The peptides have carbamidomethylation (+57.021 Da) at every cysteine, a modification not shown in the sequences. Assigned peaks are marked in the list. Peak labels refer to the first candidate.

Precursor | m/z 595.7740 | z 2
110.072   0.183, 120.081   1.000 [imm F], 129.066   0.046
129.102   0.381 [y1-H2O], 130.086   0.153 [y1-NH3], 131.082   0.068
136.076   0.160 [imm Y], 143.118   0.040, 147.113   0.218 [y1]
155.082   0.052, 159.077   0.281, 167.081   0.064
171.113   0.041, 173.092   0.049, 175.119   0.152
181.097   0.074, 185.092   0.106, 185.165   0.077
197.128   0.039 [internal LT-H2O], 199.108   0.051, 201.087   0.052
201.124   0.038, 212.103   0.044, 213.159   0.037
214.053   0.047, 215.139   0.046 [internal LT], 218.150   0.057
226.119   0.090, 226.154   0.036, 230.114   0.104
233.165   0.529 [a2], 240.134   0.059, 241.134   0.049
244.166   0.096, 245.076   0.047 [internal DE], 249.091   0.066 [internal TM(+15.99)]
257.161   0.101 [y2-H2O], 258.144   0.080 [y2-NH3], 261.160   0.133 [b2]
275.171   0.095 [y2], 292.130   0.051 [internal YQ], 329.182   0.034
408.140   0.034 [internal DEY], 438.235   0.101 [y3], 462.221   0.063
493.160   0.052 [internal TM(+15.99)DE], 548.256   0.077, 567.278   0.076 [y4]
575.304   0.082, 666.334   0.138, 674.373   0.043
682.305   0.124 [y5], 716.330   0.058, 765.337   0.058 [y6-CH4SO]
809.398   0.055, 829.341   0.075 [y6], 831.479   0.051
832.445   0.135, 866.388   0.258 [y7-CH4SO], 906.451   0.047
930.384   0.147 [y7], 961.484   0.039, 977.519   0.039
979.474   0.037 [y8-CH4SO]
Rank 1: FLTM(+15.99)DEYQK - almost certain
Modified residues: oxidation on M4
Formula: C53H79N11O18S
Monoisotopic mass: 1189.5325 Da
Precursor error: +0.8 ppm
Intensity explained: 59%
Bonds covered: 7 of 8
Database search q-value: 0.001
Observed mass: 1189.533 Da
Residues whose order the peaks leave open: F1-L2

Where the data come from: The study's record names Spodoptera frugiperda and Trichoplusia ni. enzyme=trypsin. Fragments with a clear isotope pattern were recalculated as singly charged ions.